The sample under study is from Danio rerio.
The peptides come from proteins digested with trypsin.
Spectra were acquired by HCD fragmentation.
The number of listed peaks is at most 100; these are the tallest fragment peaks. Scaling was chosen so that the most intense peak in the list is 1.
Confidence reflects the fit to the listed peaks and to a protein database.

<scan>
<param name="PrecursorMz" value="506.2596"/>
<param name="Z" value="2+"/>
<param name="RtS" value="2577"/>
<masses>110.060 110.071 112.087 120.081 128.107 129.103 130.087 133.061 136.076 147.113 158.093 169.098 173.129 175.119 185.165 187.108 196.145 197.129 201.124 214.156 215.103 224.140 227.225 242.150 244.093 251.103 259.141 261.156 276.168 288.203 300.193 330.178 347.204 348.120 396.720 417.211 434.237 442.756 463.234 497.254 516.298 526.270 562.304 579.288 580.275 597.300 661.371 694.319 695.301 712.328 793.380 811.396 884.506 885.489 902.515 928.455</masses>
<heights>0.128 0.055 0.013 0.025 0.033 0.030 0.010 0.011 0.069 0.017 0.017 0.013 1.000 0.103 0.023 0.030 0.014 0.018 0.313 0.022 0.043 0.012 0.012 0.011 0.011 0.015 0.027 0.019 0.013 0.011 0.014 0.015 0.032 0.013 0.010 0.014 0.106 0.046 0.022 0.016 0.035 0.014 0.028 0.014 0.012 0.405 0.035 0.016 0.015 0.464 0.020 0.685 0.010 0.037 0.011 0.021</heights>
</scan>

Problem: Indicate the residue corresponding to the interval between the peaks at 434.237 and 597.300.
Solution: For a gap of 163.063, the match is tyrosine (Y), with residue mass 163.063.

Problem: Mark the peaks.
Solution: 175.119 is y1, 276.168 is y2, 347.204 is y3, 434.237 is y4, 597.300 is y5, 712.328 is y6, 811.396 is y7, 201.124 is b2, 300.193 is b3, 158.093 is y1-17, 259.141 is y2-17, 330.178 is y3-17, 417.211 is y4-17, 579.288 is y5-18, 580.275 is y5-17, 694.319 is y6-18, 695.301 is y6-17, 793.380 is y7-18, 173.129 is a2, 497.254 is precursor-18^2, 187.108 is VD-28 internal, 215.103 is VD internal, 251.103 is YS internal, 112.087 is imm(R-17), 136.076 is imm(Y)

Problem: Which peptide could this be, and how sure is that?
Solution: SIVDYSATR (confidence 99%)

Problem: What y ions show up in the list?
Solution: y1, y2, y3, y4, y5, y6 and y7.

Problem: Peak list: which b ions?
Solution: b2 and b3.

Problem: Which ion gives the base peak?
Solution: The identity of the m/z 173.129 peak is a2: the first 2 residues (SI), charge 1+, minus CO.

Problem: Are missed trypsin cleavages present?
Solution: None.